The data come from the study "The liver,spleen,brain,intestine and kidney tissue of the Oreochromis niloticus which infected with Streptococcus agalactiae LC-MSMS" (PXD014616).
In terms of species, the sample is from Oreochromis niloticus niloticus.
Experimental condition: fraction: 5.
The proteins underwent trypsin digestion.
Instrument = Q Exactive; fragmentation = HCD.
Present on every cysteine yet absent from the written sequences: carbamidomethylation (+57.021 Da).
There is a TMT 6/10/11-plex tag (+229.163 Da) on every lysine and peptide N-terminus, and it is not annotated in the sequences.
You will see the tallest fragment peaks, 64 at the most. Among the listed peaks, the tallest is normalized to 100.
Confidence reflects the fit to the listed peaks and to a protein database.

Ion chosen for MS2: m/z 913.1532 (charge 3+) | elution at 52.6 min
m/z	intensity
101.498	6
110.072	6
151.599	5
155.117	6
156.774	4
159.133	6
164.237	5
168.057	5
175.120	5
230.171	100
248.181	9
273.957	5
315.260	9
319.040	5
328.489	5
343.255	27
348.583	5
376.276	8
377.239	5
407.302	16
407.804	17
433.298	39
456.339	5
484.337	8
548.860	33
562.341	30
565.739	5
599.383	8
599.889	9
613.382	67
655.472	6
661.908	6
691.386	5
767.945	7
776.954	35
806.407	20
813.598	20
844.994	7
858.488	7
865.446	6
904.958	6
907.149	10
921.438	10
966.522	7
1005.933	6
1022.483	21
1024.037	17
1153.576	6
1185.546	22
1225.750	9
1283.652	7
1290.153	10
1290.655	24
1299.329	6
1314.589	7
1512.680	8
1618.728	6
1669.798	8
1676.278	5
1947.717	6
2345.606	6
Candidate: LLKPGEEPTEYTDDEEGK (confidence 0.99)
Mods: only the fixed ones
Share of listed intensity explained: 70%
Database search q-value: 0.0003
Order not shown by the fragments: P4-G5
Interpreted peaks:
y1: 376.28
y2: 433.30
y3: 562.34
y4: 691.39
y5: 806.41
y6: 921.44
y7: 1022.48
y8: 1185.55
y9: 1314.59
y11: 1512.68
b1: 343.26
b2: 456.34
b3: 813.60
b3^2+: 407.30
b5^2+: 484.34
b6^2+: 548.86
b7: 1225.75
b7^2+: 613.38
b8^2+: 661.91
b10^2+: 776.95
b11^2+: 858.49
b13^2+: 966.52
b14^2+: 1024.04
b10-H2O^2+: 767.95
a1: 315.26
prec-H2O^3+: 907.15
whole tag: 230.17